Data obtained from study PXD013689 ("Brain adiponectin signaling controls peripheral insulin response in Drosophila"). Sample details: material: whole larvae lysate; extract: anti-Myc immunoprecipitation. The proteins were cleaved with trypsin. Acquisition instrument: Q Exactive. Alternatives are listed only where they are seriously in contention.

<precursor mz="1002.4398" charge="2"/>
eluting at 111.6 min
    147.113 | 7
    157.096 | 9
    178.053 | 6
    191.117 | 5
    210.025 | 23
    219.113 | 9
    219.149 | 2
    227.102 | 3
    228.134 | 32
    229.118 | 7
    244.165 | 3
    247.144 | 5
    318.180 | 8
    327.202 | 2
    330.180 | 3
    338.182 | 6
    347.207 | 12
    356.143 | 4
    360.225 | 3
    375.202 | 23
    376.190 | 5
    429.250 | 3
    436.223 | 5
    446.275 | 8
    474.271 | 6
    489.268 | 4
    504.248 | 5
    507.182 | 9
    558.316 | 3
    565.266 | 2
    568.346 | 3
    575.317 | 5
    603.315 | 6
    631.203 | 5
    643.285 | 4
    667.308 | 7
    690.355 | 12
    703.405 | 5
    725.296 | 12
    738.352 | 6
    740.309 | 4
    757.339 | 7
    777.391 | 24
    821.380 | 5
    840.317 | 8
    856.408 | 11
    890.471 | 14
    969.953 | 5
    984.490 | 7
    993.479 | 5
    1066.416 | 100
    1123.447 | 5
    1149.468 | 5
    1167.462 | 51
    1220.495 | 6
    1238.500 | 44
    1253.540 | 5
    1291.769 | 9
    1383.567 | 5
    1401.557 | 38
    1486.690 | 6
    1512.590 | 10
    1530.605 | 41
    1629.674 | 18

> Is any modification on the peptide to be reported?
Yes. Reportable: carbamidomethylation on C13.

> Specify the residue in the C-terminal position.
Lysine [K].

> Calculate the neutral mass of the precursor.
2002.865 Da; that is (m/z − 1.00728) times 2.

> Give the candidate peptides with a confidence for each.
GVAFVEYATPEDC(+57.02)ESAMK (confident)

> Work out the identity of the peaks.
147.113 (y1); 436.223 (y4); 565.266 (y5); 725.296 (y6); 840.317 (y7); 1066.416 (y9); 1167.462 (y10); 1238.500 (y11); 1401.557 (y12); 1530.605 (y13); 1629.674 (y14); 157.096 (b2); 228.134 (b3); 375.202 (b4); 474.271 (b5); 603.315 (b6); 1220.495 (y11-H2O); 1512.590 (y13-H2O); 347.207 (a4); 446.275 (a5); 575.317 (a6); 191.117 (AF-CO internal); 219.113 (AF internal); 219.149 (FV-CO internal); 227.102 (PE internal); 229.118 (VE internal); 247.144 (FV internal); 318.180 (VAF internal); 631.203 (PEDC(+57.02)E internal)

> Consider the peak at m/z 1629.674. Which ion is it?
The ion y14 accounts for m/z 1629.674: the last 14 residues (VEYATPEDCESAMK), charge 1+.

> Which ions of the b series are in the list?
b2, b3, b4, b5 and b6.